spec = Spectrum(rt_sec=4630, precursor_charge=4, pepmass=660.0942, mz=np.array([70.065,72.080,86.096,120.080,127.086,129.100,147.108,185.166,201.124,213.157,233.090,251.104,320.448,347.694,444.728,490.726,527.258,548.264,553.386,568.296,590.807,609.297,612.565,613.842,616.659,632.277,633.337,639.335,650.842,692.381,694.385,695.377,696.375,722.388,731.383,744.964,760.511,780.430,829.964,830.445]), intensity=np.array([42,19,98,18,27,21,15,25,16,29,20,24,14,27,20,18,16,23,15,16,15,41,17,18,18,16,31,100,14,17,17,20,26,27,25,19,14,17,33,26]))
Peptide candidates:
* TAHELGIPC(+57.02)VAVYSTIDKDALHVK (confidence 90%)
Mods: carbamidomethylation on C9 | Elemental formula: C117H189N31O36S | Calculated monoisotopic mass: 2636.3632 Da | Matched intensity: 43% | From protein: Biotin carboxylase (L484_008219, W9RVM8) | Location: 86-109 | Measured neutral mass: 2636.348 Da | Order not shown by the fragments: T1-G6, P8-C9, A11-V12, S14-K24
Matched peaks:
- 639.335: y17+++
- 86.096: imm(L/I)
- 70.065: imm(P)
- 609.297: b6
- 829.964: y15++
- 722.388: b7
- 251.104: int(YS)
- 695.377: y12++
- 72.080: imm(V)
- 613.842: y11++
- 780.430: y14++

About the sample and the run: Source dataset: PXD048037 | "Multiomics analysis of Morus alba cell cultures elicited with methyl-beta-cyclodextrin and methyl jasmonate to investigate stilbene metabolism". Taxonomy: Morus alba. Conditions of this sample: material: suspension culture cells; extract: total protein, phenol extraction, tryptic digest. The peptides come from proteins digested with trypsin. Fragment spectra were generated by CID and measured on 6550 iFunnel Q-TOF LC/MS.